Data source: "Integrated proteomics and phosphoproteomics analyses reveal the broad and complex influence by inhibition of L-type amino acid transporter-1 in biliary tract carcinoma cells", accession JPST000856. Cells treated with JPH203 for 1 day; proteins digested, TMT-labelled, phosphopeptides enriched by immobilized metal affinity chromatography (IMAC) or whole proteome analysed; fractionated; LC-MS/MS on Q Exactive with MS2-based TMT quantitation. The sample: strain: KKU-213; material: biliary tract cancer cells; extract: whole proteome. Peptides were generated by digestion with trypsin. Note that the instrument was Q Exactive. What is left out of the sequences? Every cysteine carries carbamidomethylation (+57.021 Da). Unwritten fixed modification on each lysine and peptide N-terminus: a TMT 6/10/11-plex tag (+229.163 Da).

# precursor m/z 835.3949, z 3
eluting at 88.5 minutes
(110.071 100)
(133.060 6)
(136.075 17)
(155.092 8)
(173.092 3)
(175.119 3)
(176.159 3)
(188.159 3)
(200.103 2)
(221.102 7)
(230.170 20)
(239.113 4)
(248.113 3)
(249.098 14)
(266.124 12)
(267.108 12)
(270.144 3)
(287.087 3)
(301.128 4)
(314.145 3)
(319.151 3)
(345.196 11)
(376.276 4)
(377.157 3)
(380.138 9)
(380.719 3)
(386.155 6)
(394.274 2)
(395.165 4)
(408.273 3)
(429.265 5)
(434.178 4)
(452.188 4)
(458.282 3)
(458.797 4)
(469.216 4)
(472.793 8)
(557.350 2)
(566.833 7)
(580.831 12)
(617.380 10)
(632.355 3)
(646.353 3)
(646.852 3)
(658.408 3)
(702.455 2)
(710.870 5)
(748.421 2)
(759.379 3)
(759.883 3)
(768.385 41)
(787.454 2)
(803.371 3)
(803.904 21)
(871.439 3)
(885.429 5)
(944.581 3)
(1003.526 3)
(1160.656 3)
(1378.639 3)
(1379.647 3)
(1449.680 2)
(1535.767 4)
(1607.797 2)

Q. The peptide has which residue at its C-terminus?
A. That is asparagine (N).

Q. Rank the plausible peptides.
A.
#1 DKLESEMEDAYHEHQAN: confident

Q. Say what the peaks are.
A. 110.071 imm. H, 768.385 b9²⁺, 803.904 b10²⁺, 230.170 whole tag, 136.075 imm. Y, 249.098 internal HE-H2O, 580.831 b6²⁺, 267.108 internal HE, 266.124 internal HQ, 345.196 b1, 472.793 b4²⁺, 133.060 y1, 710.870 b8²⁺, 885.429 b11²⁺, 301.128 internal YH, 1535.767 b9, 395.165 internal EHQ, 469.216 y4, 452.188 y4-NH3, 239.113 internal HE-CO, 646.852 b7²⁺ iso1, 646.353 b7²⁺, 408.273 b3²⁺, 314.145 y3-H2O, 759.883 b9-H2O²⁺ iso1, 377.157 internal EHQ-H2O, 944.581 b4, 759.379 b9-H2O²⁺, 1160.656 b6, 200.103 internal QA, 702.455 b2